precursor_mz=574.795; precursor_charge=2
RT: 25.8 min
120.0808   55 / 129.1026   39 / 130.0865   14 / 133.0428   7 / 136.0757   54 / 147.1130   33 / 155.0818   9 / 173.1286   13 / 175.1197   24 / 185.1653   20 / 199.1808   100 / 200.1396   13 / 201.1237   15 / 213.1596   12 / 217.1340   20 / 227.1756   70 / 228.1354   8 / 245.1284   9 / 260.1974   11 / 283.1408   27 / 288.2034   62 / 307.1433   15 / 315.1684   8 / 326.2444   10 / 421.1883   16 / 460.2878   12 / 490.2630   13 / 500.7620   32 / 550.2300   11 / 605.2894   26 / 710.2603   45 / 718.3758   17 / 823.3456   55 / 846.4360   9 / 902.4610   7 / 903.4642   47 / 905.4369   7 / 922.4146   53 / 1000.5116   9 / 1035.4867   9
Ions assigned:
* 129.1026 = y1-H2O+
* 130.0865 = y1-NH3+
* 133.0428 = imm C(cam)
* 147.1130 = y1+
* 185.1653 = internal LV-CO
* 199.1808 = a2+
* 213.1596 = internal LV
* 227.1756 = b2+
* 307.1433 = y2+
* 326.2444 = b3+
* 421.1883 = y3+
* 550.2300 = y4+
* 710.2603 = y5+
* 823.3456 = y6+
* 922.4146 = y7+
Best candidate: LLVLC(cam)ENC(cam)K
Est. probability: 0.99
Modifications: carbamidomethylation on C5 and carbamidomethylation on C8; Calculated monoisotopic mass: 1147.5730 Da; Share of listed intensity explained: 49%; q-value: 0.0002; Measured neutral mass: 1147.575 Da; Stretches of unproven order: none

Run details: Sample conditions: organism: Plasmodium falciparum; strain: NF54; extract: streptavidin pull-down of biotinylated proteins; method: nanoLC-MS/MS Orbitrap Exploris 480 DDA positive mode. The sample was digested using trypsin. MS2 fragmentation method: HCD.